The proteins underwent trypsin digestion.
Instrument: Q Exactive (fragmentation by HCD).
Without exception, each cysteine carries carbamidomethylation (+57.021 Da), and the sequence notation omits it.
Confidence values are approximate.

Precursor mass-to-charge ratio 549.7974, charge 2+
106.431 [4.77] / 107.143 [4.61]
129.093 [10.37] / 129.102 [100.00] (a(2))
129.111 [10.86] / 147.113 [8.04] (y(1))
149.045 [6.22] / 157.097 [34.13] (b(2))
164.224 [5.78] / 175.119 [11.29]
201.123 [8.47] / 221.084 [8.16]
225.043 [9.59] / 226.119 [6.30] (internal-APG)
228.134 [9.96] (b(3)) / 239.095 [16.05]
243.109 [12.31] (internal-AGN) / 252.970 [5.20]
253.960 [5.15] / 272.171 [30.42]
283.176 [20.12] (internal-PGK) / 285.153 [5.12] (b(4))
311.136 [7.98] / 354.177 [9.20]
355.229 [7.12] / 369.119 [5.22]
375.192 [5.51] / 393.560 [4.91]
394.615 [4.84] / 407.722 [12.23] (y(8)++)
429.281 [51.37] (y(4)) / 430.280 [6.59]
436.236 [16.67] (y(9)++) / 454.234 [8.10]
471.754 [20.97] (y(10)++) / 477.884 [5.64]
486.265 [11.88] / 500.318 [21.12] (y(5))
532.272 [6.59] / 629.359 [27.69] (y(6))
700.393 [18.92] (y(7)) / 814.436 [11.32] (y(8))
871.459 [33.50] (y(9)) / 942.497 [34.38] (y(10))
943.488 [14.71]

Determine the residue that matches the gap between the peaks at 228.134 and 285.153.
The spacing comes out at 57.019. That corresponds to glycine (G), residue mass 57.021.

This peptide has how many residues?
Length: 12 residues.

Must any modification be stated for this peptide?
No modifications to list.

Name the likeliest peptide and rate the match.
GVAGNAEAPGKK
Estimated confidence: 99%

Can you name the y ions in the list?
y1, y4, y5, y6, y7, y8, y9 and y10.

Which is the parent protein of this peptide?
Protein Jumonji (Jarid2, Q62315), residues 456 to 467.